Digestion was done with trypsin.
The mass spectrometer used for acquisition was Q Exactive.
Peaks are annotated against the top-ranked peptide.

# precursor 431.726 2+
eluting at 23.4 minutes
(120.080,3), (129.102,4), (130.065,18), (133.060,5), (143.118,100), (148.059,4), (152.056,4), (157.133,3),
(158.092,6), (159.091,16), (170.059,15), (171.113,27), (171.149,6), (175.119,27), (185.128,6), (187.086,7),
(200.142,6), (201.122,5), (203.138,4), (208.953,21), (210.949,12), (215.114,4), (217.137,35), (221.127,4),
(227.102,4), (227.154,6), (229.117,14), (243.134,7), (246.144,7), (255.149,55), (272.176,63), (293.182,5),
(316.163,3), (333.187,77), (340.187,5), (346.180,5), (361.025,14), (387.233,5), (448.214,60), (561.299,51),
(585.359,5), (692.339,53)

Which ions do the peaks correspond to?
y1 at 175.12, y3 at 333.19, y4 at 448.21, y5 at 561.30, y6 at 692.34, b2 at 171.11, y1-NH3 at 158.09, y2-NH3 at 215.11, y3-NH3 at 316.16, a2 at 143.12, int(ID-CO) at 201.12, int(ID) at 229.12

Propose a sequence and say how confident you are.
GIMIDTGR
Reliability: almost certain

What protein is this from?
Beta-hexosaminidase (CC77DRAFT_1016903, A0A177DZD7, Alternaria alternata), residues 194 to 201; number of other genes with the same peptide: 3.

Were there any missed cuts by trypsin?
None.